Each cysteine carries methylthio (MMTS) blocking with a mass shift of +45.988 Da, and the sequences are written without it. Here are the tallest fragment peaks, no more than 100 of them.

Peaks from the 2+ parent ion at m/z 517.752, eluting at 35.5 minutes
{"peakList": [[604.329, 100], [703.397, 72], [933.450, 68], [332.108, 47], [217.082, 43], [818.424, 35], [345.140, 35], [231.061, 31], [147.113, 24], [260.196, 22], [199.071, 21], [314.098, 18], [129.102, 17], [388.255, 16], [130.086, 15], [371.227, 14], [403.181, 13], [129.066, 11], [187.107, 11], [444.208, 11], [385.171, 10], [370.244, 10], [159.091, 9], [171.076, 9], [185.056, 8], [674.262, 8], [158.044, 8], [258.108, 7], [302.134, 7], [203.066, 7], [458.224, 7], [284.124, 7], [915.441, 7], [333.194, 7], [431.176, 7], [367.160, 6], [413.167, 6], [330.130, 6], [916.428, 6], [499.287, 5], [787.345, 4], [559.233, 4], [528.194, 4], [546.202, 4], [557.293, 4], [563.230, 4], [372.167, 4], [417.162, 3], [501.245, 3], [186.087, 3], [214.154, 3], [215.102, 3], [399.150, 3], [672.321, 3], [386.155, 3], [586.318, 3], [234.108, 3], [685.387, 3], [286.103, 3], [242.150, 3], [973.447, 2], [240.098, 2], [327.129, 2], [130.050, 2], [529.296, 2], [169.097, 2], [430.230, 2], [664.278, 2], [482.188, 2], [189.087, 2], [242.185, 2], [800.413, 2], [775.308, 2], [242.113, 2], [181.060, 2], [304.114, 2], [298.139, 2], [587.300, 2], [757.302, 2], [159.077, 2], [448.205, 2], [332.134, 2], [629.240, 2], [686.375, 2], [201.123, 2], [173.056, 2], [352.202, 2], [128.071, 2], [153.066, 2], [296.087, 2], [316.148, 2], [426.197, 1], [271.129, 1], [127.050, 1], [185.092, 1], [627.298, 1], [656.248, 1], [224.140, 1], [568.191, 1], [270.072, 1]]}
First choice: TN(deam)DVSEQIK (very high, 99%)
Modified residues: deamidation on N2
Molecular formula: C42H71N11O19
Share of listed intensity explained: 81%
Backbone bonds with an ion: 7 of 8
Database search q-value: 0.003
Protein: Uncharacterized protein (AXG93_773s1860, A0A176WCI0)
Location: 4-12
Observed mass: 1033.489 Da
Stretches of unproven order: S5-E6
Fragment ions:
* 604.329 = y5
* 703.397 = y6
* 933.450 = y8
* 332.108 = b3
* 217.082 = b2
* 818.424 = y7
* 345.140 = internal-SEQ
* 231.061 = internal-N(deam)D
* 147.113 = y1
* 260.196 = y2
* 199.071 = b2-H2O
* 314.098 = b3-H2O
* 129.102 = y1-H2O
* 388.255 = y3
* 130.086 = y1-NH3
* 371.227 = y3-NH3
* 403.181 = a4
* 187.107 = internal-VS
* 444.208 = internal-VSEQ
* 370.244 = y3-H2O
* 258.108 = internal-EQ
* 302.134 = internal-DVS
* 203.066 = internal-N(deam)D-CO
* 458.224 = y8-H2O^2
* 284.124 = internal-DVS-H2O
* 915.441 = y8-H2O
* 431.176 = b4
* 413.167 = b4-H2O
* 330.130 = internal-N(deam)DV
* 916.428 = y8-NH3
* 499.287 = y4-H2O
* 417.162 = internal-N(deam)DVS
* 214.154 = internal-QI-CO
* 215.102 = internal-DV
* 586.318 = y5-H2O
* 685.387 = y6-H2O
* 242.150 = internal-QI
* 240.098 = internal-EQ-H2O
* 327.129 = internal-SEQ-H2O
* 169.097 = internal-VS-H2O
* 189.087 = a2
* 242.185 = y2-H2O
* 800.413 = y7-H2O
* 775.308 = b7
* 304.114 = a3
* 298.139 = internal-VSE-H2O
* 587.300 = y5-NH3
* 757.302 = b7-H2O
* 629.240 = b6-H2O
* 686.375 = y6-NH3
* 352.202 = y6^2
* 316.148 = internal-VSE

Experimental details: Sample source (organism): Marchantia polymorpha. Proteins were subjected to digestion with trypsin. Measured on Orbitrap Exploris 480 (HCD).